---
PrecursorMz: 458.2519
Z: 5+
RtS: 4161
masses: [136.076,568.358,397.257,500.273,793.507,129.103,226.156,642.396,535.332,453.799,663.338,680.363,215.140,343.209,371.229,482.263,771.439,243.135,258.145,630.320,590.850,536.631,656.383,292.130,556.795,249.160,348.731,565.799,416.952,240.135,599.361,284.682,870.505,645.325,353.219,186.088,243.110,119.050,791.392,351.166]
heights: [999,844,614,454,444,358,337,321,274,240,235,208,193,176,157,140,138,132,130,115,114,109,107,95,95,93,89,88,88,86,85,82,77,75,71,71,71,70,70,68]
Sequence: KELEYQANNQYIPKPKPAR
Estimated confidence: confident
Alternatives: -
Mods: none; Elemental formula: C103H163N29O30; Precursor mass error: +4.8 ppm; Matched intensity: 78%; Bond coverage: 13 of 18; Neutral mass: 2286.223 Da
Peak assignments:
136.076 → imm(Y)
186.088 → int AN
215.140 → int EL-28
226.156 → int PK
240.135 → b2-18
243.110 → int NQ
243.135 → int EL
258.145 → b2
284.682 → y5(2+)
292.130 → int YQ
343.209 → y3
348.731 → y6(2+)
353.219 → b3-18
371.229 → b3
397.257 → y7(2+)
453.799 → y8(2+)
482.263 → b4-18
500.273 → b4
535.332 → y9(2+)
568.358 → y5
590.850 → y10-17(2+)
599.361 → y10(2+)
645.325 → b5-18
656.383 → y11(2+)
663.338 → b5
791.392 → b6
793.507 → y7

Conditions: Material from Homo sapiens was analysed. The enzyme used for digestion was trypsin. Fragmentation: HCD.